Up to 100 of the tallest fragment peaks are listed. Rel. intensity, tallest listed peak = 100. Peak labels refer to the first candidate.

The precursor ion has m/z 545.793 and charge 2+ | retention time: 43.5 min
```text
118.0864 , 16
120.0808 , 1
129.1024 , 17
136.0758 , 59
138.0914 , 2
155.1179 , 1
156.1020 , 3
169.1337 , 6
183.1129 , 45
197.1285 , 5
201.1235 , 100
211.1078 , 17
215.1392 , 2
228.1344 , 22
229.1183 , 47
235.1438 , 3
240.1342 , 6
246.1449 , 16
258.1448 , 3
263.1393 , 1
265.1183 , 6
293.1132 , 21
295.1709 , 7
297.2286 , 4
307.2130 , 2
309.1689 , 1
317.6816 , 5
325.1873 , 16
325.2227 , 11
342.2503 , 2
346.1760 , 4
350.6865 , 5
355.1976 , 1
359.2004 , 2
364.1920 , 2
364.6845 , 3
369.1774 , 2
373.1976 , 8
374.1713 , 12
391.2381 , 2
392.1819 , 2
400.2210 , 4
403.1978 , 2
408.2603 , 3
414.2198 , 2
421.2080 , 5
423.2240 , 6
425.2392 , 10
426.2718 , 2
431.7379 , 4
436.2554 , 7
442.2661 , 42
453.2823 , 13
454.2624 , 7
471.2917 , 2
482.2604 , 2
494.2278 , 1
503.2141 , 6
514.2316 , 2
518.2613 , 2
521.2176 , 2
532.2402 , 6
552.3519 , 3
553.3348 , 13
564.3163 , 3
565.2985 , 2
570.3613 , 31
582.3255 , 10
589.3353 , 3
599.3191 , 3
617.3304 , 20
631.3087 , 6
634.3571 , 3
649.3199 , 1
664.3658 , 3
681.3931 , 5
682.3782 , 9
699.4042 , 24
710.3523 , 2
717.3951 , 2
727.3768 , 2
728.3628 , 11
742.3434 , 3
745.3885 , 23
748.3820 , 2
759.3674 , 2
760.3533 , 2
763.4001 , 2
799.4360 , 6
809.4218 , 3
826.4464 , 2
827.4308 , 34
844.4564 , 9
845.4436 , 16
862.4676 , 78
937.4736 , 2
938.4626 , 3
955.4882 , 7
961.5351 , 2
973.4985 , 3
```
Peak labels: 118.0864 (y(1) +V), 246.1449 (y(2) +Q), 442.2661 (y(4) +PV), 570.3613 (y(5) +K), 699.4042 (y(6) +E), 862.4676 (y(7) +Y), 431.7379 (y(7)^2), 961.5351 (y(8) +V), 229.1183 (b(2) +EV), 392.1819 (b(3) +Y), 649.3199 (b(5) +EK), 845.4436 (b(7) +PV), 423.2240 (b(7)^2), 973.4985 (b(8) +Q), 228.1344 (y(2)-18), 425.2392 (y(4)-17), 553.3348 (y(5)-17), 681.3931 (y(6)-18), 682.3782 (y(6)-17), 844.4564 (y(7)-18), 211.1078 (b(2)-18), 374.1713 (b(3)-18), 503.2141 (b(4)-18), 631.3087 (b(5)-18), 728.3628 (b(6)-18), 364.6845 (b(6)-18^2), 827.4308 (b(7)-18), 414.2198 (b(7)-18^2), 955.4882 (b(8)-18), 201.1235 (a(2)), 169.1337 (int PV-28), 197.1285 (int PV), 235.1438 (int VY-28), 240.1342 (int EK-18), 258.1448 (int EK), 263.1393 (int VY), 265.1183 (int YE-28), 293.1132 (int YE), 325.1873 (int PVQ), 325.2227 (int KPV), 355.1976 (int EKP), 403.1978 (int YEK-18), 421.2080 (int YEK), 453.2823 (int KPVQ), 518.2613 (int YEKP), 136.0758 (Imm-Y)
Candidates, best first:
1. EVYEKPVQV, firm, 99%
Molecular formula: C50H79N11O16
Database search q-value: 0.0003
Source protein: E3 ubiquitin-protein ligase RNF114 (RNF114, Q9Y508)
Protein's organism: Homo sapiens
Order taken from the database: P6-V7

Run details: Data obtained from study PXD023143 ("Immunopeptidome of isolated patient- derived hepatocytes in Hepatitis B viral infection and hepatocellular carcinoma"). Taxonomy: Homo sapiens. Experimental condition: extract: HLA-I bound peptides (immunoprecipitation). Which protease was used? None; the peptides were measured undigested. Tandem mass spectra were obtained on Orbitrap Fusion Lumos by means of HCD fragmentation.